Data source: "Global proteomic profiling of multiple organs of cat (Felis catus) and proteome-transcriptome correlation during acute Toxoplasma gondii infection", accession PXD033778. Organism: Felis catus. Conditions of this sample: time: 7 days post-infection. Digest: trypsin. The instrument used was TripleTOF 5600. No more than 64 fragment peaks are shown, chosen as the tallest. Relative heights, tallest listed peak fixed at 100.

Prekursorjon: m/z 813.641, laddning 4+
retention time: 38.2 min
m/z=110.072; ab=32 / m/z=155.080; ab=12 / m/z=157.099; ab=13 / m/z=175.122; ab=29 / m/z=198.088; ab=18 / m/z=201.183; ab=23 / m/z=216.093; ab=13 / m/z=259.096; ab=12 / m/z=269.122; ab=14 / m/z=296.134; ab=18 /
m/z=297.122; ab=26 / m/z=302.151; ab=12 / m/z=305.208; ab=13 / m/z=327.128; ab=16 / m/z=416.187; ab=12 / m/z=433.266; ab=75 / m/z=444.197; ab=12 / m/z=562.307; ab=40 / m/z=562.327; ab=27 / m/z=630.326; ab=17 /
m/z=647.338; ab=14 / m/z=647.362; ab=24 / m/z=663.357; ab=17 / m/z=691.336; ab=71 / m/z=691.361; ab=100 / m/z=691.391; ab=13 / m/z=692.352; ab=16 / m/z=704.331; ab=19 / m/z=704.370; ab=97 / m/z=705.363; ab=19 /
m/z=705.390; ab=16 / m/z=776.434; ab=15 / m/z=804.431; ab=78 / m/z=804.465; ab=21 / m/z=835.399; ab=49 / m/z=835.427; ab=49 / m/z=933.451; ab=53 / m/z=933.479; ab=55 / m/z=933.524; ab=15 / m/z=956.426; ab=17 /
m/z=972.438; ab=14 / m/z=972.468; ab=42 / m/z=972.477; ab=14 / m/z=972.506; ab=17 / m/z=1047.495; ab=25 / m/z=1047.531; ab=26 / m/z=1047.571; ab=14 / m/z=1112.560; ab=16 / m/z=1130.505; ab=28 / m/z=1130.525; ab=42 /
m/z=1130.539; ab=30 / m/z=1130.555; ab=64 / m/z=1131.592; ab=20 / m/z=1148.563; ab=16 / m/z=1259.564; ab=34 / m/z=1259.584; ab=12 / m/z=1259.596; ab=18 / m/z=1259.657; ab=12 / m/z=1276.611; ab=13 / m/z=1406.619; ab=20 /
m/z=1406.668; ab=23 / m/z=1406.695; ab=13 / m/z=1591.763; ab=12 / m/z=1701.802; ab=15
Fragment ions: y1 at 175.122 | y5 at 647.362 | y6 at 704.370 | y7 at 835.427 | y8 at 972.468 | y10 at 1130.539 | y11 at 1259.584 | y12 at 1406.668 | y15 at 1591.763 | b1 at 433.266 | b2 at 562.307 | b3 at 691.361 | b4 at 804.431 | b5 at 933.479 | b6 at 1047.531 | b7 at 1148.563 | y5-NH3 at 630.326 | y16-H2O at 1701.802 | b7-H2O at 1130.555 | b8-H2O at 1259.596 | a3 at 663.357 | int. GP at 155.080 | int. GTH at 296.134 | int. GPF at 302.151 | imm(H) at 110.072
Interpretation: [+304.2054]-QEELENTEVGVQGGAFEGTHMGPFVER [almost certain]
Modifications: an iTRAQ 8-plex tag on the N-terminus; Matched intensity: 53%; Bonds covered: 16 of 26; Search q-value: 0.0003; From protein: EH domain containing 2 (EHD2, A0ABI8ACV1); Taxon: Felis catus; Neutral mass: 3250.535 Da; Residues the ladder does not order: E8-Q12, G13-A15, G18-T19, P23-E26